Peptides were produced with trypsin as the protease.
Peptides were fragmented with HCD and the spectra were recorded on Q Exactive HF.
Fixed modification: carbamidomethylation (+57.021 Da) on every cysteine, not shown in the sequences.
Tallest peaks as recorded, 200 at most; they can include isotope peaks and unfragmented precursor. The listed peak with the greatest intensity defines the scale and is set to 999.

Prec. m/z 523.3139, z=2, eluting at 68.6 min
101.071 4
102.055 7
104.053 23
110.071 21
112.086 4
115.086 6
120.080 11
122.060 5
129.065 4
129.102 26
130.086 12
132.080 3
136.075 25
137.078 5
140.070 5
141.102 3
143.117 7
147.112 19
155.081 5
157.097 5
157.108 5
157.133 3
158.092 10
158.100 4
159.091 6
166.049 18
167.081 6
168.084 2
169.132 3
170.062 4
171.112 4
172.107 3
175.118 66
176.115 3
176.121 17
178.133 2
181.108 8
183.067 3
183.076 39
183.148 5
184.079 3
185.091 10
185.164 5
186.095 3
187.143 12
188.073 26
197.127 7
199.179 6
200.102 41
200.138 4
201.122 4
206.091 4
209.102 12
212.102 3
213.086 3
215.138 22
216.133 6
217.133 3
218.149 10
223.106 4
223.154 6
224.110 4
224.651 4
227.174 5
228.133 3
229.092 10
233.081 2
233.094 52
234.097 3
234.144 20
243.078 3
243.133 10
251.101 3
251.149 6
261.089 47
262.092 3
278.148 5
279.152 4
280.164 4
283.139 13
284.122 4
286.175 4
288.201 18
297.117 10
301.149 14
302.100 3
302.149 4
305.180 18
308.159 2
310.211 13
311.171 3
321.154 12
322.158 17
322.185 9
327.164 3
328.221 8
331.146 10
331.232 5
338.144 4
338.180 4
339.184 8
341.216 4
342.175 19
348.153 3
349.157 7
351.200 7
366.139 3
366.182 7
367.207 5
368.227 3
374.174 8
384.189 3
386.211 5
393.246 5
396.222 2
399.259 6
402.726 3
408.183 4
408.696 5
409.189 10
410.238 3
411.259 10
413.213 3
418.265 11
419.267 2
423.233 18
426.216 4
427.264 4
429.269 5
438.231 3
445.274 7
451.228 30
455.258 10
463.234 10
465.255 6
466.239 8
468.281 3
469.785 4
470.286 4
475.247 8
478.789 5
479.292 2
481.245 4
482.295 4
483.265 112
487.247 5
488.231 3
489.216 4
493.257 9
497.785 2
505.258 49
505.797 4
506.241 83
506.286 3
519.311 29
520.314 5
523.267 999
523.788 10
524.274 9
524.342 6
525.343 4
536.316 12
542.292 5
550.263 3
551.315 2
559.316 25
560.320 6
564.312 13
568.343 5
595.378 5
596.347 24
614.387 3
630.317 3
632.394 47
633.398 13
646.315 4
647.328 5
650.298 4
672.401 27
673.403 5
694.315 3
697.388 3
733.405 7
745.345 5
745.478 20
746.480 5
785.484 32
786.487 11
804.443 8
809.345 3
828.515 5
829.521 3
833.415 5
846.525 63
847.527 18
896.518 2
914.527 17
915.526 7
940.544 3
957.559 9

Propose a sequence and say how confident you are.
AQTILTLASK, 99%

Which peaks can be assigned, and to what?
y1 147.112; y2 234.144; y3 305.180; y4 418.265; y5 519.311; y6 632.394; y7 745.478; y8 846.525; b2 200.102; b3 301.149; y1-H2O 129.102; y1-NH3 130.086; y2-H2O 216.133; y6-H2O 614.387; y8-H2O 828.515; y9-NH3 957.559; y9-H2O++ 478.789; b2-NH3 183.076; b3-H2O 283.139; b3-NH3 284.122; b4-H2O 396.222; a2 172.107; int(TLA) 286.175; int(TIL-H2O) 310.211; int(TIL) 328.221; int(LTLA) 399.259; int(TILT) 429.269; imm. Q 101.071; b2-NH3 13C 184.079; b3 13C 302.149; y4 13C 419.267; y9-H2O++ 13C 479.292; y5 13C 520.314; y6 13C 633.398; y7 13C 746.480; y8-H2O 13C 829.521; y8 13C 847.527

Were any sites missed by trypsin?
Missed sites: 0.

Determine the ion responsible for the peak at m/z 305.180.
m/z 305.180 is assigned as y3, that is, the last 3 residues (ASK), charge 1+.

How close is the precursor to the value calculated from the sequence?
Theoretical m/z 523.3162; mass error -4.5 ppm.